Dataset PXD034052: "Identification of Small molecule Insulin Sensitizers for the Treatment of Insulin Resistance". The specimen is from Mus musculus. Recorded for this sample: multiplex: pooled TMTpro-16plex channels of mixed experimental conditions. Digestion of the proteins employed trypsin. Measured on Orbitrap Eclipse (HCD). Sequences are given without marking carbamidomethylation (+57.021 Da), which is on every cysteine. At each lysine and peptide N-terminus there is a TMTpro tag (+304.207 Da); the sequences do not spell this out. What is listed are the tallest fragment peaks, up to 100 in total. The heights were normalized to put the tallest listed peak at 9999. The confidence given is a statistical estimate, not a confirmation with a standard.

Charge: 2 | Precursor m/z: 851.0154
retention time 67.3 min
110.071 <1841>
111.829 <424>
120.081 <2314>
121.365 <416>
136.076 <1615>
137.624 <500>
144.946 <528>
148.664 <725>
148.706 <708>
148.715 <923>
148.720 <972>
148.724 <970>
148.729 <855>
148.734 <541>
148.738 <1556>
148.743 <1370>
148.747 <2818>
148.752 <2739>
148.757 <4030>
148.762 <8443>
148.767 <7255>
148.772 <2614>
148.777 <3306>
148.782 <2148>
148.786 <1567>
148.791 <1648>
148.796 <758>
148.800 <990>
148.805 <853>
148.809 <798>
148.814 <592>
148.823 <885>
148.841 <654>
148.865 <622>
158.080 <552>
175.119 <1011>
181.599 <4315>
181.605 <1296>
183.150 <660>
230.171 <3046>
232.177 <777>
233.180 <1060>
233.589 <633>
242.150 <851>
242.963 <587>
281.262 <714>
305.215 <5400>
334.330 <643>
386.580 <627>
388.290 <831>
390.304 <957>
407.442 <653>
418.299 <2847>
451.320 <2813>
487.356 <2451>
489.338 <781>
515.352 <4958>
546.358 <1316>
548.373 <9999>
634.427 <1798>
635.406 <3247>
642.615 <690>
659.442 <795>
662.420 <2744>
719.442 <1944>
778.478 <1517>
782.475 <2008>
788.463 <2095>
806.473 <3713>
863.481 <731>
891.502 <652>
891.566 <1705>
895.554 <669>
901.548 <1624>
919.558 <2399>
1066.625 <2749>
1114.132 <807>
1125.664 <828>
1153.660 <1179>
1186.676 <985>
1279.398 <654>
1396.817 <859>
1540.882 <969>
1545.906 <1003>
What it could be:
1) PLFGSIFSPK - high, 99%
Mods: only the fixed ones; Formula: C70[13C]14H131N13[15N]4O19; Precursor error: +0.2 ppm; Intensity explained: 40%; Bond coverage: 8 of 9; Taxon: Mus musculus; Observed mass: 1700.016 Da; Order not shown by the fragments: P1-L2
Labelled peaks: 120.081 -> imm(F) | 305.215 -> tag ion | 451.320 -> y1 | 487.356 -> a2 | 515.352 -> b2 | 548.373 -> y2 | 634.427 -> a3 | 635.406 -> y3 | 662.420 -> b3 | 719.442 -> b4 | 778.478 -> a5 | 782.475 -> y4 | 788.463 -> b5-H2O | 806.473 -> b5 | 891.566 -> a6 | 895.554 -> y5 | 901.548 -> b6-H2O | 919.558 -> b6 | 1066.625 -> b7 | 1125.664 -> a8 | 1153.660 -> b8 | 1186.676 -> y8